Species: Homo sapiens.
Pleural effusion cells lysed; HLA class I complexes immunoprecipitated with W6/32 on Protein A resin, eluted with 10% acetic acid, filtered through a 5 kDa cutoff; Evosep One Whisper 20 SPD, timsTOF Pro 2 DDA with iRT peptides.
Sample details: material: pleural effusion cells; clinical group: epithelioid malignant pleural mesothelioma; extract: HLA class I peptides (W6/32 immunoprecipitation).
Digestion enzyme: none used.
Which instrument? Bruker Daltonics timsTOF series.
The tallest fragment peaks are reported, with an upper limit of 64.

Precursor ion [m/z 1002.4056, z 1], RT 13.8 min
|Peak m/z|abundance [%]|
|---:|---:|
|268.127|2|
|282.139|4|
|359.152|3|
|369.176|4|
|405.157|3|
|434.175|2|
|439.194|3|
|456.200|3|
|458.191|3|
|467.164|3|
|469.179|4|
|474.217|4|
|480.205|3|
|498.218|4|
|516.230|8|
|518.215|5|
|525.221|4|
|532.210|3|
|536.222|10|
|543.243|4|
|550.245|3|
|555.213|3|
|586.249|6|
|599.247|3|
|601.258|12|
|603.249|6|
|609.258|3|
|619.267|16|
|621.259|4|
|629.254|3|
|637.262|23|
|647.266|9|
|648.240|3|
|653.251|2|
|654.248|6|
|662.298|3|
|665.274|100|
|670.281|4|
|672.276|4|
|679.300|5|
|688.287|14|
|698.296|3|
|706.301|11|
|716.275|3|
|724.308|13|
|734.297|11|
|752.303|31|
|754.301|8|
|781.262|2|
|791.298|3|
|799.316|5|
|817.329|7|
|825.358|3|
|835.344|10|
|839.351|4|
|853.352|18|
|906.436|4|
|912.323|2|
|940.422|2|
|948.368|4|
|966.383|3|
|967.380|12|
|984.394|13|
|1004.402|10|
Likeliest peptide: YSSPTTSEM (99%)
PTMs: none
Share of listed intensity explained: 59%
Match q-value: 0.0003
Protein's organism: Homo sapiens
Explained peaks: 467.16: y4, 665.27: y6 +PT, 752.30: y7 +S, 839.35: y8 +S, 536.22: b5, 637.26: b6 +T, 724.31: b7 +S, 853.35: b8 +E, 647.27: y6-18, 734.30: y7-18, 518.22: b5-18, 619.27: b6-18, 706.30: b7-18, 835.34: b8-18, 825.36: a8, 984.39: precursor-18, 516.23: int. PTTSE